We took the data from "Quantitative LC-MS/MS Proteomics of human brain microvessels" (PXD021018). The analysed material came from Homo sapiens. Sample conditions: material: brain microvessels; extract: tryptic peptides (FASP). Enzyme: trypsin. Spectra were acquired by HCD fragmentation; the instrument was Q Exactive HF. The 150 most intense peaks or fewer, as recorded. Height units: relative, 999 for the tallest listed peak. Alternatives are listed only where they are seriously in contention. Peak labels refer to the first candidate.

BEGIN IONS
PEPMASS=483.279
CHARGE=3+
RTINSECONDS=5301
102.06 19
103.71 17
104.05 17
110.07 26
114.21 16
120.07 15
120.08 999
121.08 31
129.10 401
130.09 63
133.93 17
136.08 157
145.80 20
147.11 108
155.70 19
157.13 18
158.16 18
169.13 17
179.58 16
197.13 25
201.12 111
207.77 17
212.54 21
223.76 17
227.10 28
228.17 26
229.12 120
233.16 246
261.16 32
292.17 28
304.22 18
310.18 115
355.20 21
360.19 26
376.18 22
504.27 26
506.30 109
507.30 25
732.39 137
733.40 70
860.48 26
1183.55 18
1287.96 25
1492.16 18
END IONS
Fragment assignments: 147.11: y1+, 310.18: y2+, 506.30: y4+, 732.39: y6+, 860.48: y7+, 261.16: b2+, 376.18: b3+, 129.10: y1-H2O+, 130.09: y1-NH3+, 292.17: y2-H2O+, 233.16: a2+, 169.13: internal-PV-CO, 197.13: internal-PV, 201.12: internal-LD-CO, 227.10: internal-PE, 228.17: internal-VK, 229.12: internal-LD, 355.20: internal-KPE, 360.19: internal-PVY, 102.06: E immonium, 120.08: F immonium, 136.08: Y immonium, 121.08: F immonium M+1, 507.30: y4+ M+1, 733.40: y6+ M+1
Interpretation: FLDLVKPEPVYK (99%)
PTMs: none | Bond coverage: 7 of 11 | Neutral mass: 1446.815 Da | Specificity: one end was not made by the enzyme | Residues the ladder does not order: F1-L2, L4-V5, P7-E8, P9-V10